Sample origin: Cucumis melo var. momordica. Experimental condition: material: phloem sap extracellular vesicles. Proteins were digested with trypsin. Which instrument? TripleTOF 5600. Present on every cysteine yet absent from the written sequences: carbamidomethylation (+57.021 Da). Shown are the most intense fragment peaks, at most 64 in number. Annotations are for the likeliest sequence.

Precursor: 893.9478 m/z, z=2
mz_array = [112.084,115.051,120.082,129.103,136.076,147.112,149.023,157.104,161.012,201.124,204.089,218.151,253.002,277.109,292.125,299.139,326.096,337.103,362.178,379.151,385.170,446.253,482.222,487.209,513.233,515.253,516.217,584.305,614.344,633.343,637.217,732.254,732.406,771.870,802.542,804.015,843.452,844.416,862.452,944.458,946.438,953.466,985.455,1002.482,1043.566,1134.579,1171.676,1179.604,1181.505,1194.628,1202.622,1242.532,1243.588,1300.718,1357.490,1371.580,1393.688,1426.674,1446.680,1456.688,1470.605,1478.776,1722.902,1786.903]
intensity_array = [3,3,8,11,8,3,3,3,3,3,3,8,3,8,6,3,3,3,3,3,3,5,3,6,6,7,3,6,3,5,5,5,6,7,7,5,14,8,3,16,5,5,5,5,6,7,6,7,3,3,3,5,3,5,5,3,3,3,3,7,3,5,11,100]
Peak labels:
- 147.112: y1 +K
- 218.151: y2 +A
- 446.253: y4 +DI
- 843.452: y8
- 1043.566: y10 +VT
- 1171.676: y11 +K
- 1300.718: y12 +E
- 1456.688: b13
- 129.103: y1-H2O
- 201.124: y2-NH3
Sequences that fit:
- [Gln->pyro-Glu]-QVM[Oxidation]EEKVTPSNVDIAK, very likely
Modified residues: cyclisation to pyroglutamate on the N-terminus and oxidation on M3 | Monoisotopic mass: 1785.8819 Da | Precursor error: -0.5 ppm | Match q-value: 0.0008 | From protein: Proteasome subunit alpha type (E5676_scaffold302G00380, A0A5A7TPN9) | Protein positions: 202-217 | Protein's organism: Cucumis melo | Order taken from the database: Q1-E4, V7-T8, P9-V12